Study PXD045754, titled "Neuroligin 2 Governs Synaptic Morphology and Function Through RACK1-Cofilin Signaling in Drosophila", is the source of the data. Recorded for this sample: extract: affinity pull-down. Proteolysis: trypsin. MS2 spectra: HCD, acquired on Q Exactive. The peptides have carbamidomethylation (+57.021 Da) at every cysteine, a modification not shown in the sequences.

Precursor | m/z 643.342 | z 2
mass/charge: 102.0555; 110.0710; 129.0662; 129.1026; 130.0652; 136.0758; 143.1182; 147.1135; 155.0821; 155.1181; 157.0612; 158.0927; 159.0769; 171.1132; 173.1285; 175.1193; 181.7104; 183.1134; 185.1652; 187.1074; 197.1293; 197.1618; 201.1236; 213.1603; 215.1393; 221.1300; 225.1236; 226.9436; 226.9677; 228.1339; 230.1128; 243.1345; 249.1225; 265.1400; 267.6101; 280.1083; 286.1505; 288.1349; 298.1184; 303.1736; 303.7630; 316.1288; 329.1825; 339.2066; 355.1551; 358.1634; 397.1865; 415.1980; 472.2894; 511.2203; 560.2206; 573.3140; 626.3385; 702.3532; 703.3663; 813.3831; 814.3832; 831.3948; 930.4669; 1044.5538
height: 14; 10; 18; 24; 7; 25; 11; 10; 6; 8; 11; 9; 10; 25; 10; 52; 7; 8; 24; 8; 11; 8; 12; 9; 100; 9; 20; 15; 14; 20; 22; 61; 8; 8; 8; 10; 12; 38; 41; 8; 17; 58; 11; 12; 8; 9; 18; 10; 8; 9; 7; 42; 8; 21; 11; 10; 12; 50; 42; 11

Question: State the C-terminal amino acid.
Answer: Arginine [R].

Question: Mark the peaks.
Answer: 175.1193 (y1) | 573.3140 (y5) | 702.3532 (y6) | 831.3948 (y7) | 930.4669 (y8) | 243.1345 (b2) | 158.0927 (y1-NH3) | 286.1505 (y2-NH3) | 813.3831 (y7-H2O) | 225.1236 (b2-H2O) | 102.0555 (a1) | 215.1393 (a2) | 185.1652 (int LV-CO) | 213.1603 (int LV) | 228.1339 (int VQ) | 358.1634 (int VEE)

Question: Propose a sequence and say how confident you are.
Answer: EILVEEGNVQR (near certain, 99%)

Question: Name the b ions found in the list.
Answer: b2.

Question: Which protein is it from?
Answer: Serine/threonine-protein phosphatase 4 catalytic subunit (Pp4-19C, O76932), residues 34 to 44.

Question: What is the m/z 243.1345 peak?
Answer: You are looking at b2 at m/z 243.1345, which corresponds to the first 2 residues (EI), charge 1+.